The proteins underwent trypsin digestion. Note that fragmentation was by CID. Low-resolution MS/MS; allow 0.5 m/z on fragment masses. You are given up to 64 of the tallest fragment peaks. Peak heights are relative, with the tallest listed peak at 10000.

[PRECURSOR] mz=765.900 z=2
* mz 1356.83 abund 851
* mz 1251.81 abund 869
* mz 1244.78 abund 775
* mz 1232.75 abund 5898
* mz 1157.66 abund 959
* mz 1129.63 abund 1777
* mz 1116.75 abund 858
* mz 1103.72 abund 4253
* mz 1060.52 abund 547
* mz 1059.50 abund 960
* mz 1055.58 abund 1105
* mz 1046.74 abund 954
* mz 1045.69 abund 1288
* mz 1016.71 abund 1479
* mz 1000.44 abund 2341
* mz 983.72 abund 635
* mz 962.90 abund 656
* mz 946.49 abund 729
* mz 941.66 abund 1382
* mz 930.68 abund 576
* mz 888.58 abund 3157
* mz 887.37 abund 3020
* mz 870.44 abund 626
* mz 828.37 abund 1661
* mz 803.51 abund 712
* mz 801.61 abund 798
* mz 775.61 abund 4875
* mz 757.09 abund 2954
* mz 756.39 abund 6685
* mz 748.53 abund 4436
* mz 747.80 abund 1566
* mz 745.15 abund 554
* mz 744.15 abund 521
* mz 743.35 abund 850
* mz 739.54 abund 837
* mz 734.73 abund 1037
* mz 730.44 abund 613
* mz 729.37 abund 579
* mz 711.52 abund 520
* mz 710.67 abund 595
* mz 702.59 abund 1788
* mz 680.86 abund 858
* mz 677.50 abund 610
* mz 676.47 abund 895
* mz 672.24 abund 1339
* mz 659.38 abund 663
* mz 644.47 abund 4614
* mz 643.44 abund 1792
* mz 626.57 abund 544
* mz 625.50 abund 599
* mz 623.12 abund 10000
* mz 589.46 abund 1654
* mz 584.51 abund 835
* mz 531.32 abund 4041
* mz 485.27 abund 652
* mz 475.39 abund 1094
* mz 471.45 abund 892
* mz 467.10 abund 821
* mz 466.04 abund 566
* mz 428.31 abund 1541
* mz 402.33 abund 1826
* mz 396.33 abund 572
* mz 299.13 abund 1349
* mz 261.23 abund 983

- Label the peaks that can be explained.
  y3 +NLR 402.33, y4 +E 531.32, y5 +L 644.47, y6 +M 775.61, y7 +L 888.58, y8 +Q 1016.71, y9 +S 1103.72, y10 +E 1232.75, y11^2 +Q 680.86, b2 +[Carbamidomethyl]-LQ 299.13, b3 +E 428.31, b5 +SQ 643.44, b6 +L 756.39, b7 +M 887.37, b8 +L 1000.44, b9 +E 1129.63, b11 +NL 1356.83, b5-H2O 625.50, b6-NH3 739.54, b8-NH3 983.72, precursor-H2O^2 757.09

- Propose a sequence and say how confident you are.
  {"[Carbamidomethyl]-LQESQLMLENLR": "85%"}